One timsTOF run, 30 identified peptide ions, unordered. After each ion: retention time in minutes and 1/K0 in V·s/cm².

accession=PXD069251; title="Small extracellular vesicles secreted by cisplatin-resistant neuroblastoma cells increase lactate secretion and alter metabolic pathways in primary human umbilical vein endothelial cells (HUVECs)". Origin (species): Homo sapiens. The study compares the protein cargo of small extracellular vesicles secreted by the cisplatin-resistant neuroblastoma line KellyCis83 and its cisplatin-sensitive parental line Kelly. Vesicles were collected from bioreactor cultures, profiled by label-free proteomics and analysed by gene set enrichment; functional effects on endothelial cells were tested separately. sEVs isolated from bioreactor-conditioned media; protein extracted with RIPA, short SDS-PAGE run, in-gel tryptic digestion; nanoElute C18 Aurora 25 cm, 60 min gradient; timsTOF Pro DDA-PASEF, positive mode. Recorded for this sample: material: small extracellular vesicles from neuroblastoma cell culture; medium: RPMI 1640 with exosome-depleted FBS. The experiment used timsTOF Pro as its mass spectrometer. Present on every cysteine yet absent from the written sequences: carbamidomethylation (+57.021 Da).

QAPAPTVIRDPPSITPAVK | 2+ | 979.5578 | 29.4 min | 1.158
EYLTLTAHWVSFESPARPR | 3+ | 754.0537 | 38.8 min | 1.004
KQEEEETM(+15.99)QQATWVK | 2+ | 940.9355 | 14.5 min | 1.114
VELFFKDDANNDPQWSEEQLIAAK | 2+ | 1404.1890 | 43.1 min | 1.332
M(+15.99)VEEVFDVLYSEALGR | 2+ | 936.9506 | 54.6 min | 1.161
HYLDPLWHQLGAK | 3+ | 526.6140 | 33.7 min | 0.838
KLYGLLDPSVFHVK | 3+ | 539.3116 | 39.0 min | 0.849
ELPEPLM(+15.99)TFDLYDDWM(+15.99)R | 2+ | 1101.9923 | 54.0 min | 1.214
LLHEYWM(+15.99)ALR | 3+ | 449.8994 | 29.9 min | 0.788
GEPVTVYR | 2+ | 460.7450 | 16.4 min | 0.805
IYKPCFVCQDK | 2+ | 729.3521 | 19.8 min | 1.006
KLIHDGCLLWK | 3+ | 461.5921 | 24.1 min | 0.794
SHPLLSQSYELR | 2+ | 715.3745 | 23.3 min | 1.002
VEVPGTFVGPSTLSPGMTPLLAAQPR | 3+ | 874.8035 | 50.9 min | 1.128
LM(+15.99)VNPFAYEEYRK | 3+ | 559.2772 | 31.7 min | 0.867
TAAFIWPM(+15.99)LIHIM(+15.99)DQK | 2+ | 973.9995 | 46.6 min | 1.247
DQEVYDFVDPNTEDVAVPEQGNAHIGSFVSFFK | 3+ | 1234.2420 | 53.4 min | 1.111
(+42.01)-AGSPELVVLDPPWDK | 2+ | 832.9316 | 55.6 min | 1.127
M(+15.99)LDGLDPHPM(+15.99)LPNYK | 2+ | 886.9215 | 29.7 min | 1.100
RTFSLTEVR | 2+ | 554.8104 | 20.2 min | 0.886
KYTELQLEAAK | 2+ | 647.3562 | 18.4 min | 0.974
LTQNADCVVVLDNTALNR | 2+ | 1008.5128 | 34.8 min | 1.159
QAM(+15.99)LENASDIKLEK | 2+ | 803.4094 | 20.7 min | 1.079
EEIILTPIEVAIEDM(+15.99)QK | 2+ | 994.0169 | 51.5 min | 1.168
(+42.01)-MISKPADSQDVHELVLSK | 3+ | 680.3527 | 21.7 min | 0.973
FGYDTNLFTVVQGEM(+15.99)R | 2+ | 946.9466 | 45.0 min | 1.115
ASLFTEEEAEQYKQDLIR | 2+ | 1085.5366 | 36.8 min | 1.232
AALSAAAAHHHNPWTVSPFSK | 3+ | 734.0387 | 23.7 min | 0.981
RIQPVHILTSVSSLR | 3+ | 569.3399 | 30.3 min | 0.875
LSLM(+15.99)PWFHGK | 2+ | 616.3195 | 32.6 min | 0.921